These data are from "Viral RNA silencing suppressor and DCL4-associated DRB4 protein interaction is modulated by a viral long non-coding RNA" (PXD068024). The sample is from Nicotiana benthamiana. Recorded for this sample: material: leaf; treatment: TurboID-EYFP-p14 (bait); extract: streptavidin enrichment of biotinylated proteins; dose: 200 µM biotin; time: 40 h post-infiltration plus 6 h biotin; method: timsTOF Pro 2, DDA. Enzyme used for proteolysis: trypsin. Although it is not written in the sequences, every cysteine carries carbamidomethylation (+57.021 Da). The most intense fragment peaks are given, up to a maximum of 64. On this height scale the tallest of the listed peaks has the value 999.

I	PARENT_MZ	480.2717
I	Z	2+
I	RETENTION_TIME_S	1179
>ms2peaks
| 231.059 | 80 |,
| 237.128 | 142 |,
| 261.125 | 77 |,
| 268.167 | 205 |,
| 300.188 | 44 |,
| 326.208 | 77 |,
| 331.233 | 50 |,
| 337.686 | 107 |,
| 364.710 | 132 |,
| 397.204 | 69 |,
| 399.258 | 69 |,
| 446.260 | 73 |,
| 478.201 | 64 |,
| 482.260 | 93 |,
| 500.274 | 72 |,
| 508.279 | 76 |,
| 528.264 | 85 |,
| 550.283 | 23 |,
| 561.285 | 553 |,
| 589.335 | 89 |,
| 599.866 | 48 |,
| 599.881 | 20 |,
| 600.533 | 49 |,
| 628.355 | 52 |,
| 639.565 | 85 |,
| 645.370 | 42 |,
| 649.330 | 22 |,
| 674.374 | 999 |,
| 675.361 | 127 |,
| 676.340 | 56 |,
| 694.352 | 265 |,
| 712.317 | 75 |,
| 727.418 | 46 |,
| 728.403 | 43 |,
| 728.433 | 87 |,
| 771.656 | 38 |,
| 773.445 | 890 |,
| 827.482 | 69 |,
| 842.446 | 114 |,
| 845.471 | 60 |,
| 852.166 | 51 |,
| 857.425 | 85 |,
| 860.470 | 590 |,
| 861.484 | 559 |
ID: VSVLN(deam)DALK
How sure: 99%
Formula: C42H74N10O15 | Calculated mass: 958.5335 Da | Precursor mass error: -4.9 ppm | Cleavages seen: 6 of 8 | Source protein: Small ribosomal subunit protein uS8c (LOC104246267, A0A1U7YEG5) | Residues: 4-12 | Order taken from the database: A7-K9
What each peak is: y6 at 674.374, y7 at 773.445, y8 at 860.470, y5 at 561.285, b3-H2O at 268.167, y8-H2O at 842.446, y6++ at 337.686, internal N(deam)D at 231.059, y4 at 446.260, b4 at 399.258, y3 at 331.233